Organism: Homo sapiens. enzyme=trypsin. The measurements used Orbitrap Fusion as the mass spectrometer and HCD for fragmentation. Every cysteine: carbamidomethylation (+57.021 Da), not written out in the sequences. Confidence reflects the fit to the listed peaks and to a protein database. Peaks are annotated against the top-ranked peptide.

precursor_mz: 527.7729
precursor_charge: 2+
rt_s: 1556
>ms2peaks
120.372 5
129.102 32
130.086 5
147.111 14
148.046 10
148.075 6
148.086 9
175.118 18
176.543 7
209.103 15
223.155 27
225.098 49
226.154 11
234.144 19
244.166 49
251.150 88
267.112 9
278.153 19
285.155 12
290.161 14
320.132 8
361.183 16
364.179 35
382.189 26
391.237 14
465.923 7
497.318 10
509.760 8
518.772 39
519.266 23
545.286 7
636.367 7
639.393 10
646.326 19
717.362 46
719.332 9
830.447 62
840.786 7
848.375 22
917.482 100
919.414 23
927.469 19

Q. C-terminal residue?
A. The residue is arginine (R).

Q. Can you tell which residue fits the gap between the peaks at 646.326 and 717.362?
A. A difference of 71.036 is observed; it matches alanine (A), residue mass 71.037.

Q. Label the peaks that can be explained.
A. {"y1 +R": 175.118, "y5": 646.326, "y6 +A": 717.362, "y7 +L": 830.447, "y8 +S": 917.482, "b2 +HS": 225.098, "parent-H2O²⁺": 518.772}

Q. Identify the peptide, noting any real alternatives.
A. HSLATQNQR (prob. 99%)